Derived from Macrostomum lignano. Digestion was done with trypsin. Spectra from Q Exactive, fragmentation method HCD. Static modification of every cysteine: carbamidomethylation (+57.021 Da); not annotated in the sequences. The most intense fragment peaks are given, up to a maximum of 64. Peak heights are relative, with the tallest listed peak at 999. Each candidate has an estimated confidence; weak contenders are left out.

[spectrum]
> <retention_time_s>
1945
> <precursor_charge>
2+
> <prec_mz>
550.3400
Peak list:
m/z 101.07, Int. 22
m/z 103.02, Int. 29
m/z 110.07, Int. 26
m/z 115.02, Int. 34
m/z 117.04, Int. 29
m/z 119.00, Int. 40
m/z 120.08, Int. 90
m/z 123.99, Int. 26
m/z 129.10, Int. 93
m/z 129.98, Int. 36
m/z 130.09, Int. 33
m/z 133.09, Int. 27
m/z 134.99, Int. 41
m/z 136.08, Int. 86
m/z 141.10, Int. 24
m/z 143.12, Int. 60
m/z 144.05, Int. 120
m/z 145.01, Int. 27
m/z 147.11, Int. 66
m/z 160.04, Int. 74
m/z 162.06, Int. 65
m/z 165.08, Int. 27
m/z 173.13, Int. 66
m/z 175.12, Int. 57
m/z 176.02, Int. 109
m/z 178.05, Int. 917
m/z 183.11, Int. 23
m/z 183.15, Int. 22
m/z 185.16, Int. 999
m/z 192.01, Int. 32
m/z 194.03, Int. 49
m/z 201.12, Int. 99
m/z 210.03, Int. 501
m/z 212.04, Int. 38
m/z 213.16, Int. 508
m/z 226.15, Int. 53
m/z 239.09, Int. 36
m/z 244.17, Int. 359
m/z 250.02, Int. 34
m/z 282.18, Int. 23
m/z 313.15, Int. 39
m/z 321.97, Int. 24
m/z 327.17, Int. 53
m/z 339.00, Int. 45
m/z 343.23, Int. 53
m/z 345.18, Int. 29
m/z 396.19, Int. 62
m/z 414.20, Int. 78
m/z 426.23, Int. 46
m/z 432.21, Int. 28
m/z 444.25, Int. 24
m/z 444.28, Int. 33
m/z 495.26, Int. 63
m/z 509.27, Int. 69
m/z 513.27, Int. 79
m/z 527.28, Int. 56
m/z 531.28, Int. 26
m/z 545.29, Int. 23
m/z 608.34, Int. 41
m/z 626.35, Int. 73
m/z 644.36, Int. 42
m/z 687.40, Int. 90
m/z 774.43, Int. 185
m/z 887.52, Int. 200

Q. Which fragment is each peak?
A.
147.11 → y(1)+
244.17 → y(2)+
343.23 → y(3)+
444.28 → y(4)+
687.40 → y(7)+
774.43 → y(8)+
887.52 → y(9)+
213.16 → b(2)+
129.10 → y(1)-H2O+
130.09 → y(1)-NH3+
226.15 → y(2)-H2O+
185.16 → a(2)+
345.18 → internal LSGS

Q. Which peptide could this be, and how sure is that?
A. LVLSGSVTVPK
Assignment confidence: almost certain
Close rivals: nothing close

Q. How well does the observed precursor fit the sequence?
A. Theory gives m/z 550.3397; the error is then +0.5 ppm.